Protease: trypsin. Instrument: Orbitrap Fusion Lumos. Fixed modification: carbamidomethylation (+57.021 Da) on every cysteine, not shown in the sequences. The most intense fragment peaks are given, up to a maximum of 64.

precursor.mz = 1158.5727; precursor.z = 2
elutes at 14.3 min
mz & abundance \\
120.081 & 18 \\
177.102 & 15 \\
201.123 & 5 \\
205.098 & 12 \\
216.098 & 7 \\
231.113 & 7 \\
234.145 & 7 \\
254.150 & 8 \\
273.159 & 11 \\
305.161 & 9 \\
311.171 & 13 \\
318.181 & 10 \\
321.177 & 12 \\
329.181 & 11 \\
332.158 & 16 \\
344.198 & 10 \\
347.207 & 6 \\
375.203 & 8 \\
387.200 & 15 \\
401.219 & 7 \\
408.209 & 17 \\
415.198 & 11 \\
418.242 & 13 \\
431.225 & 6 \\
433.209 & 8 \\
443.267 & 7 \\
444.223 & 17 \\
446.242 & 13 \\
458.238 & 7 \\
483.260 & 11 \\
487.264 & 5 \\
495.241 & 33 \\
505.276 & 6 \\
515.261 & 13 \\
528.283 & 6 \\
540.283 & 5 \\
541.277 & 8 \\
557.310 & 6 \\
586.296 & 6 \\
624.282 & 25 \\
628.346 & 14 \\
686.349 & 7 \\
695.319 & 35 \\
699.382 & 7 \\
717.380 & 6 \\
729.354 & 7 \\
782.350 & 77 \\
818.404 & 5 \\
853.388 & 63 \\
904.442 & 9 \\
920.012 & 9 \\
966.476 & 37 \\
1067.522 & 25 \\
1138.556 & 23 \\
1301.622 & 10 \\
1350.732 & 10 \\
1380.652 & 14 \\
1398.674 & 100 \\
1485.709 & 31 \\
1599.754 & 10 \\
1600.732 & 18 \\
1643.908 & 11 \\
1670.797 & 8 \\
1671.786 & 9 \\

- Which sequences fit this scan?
  GFLGASLANSPYATLASAESSSSK (confidence 99%)

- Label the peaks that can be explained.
  234.145 y2 +SK
321.177 y3 +S
408.209 y4 +S
495.241 y5 +S
624.282 y6 +E
695.319 y7 +A
782.350 y8 +S
853.388 y9 +A
966.476 y10 +L
1067.522 y11 +T
1138.556 y12 +A
1301.622 y13 +Y
1398.674 y14 +P
1485.709 y15 +S
1599.754 y16 +N
1670.797 y17 +A
205.098 b2 +GF
318.181 b3 +L
375.203 b4 +G
446.242 b5 +A
1380.652 y14-H2O
515.261 b6-H2O
628.346 b7-H2O
699.382 b8-H2O
177.102 a2
347.207 a4
418.242 a5
201.123 int SL
216.098 int GAS
329.181 int LGAS
332.158 int PYA
433.209 int PYAT
120.081 imm F
1671.786 y17 M+1

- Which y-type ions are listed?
  y2, y3, y4, y5, y6, y7, y8, y9, y10, y11, y12, y13, y14, y15, y16 and y17.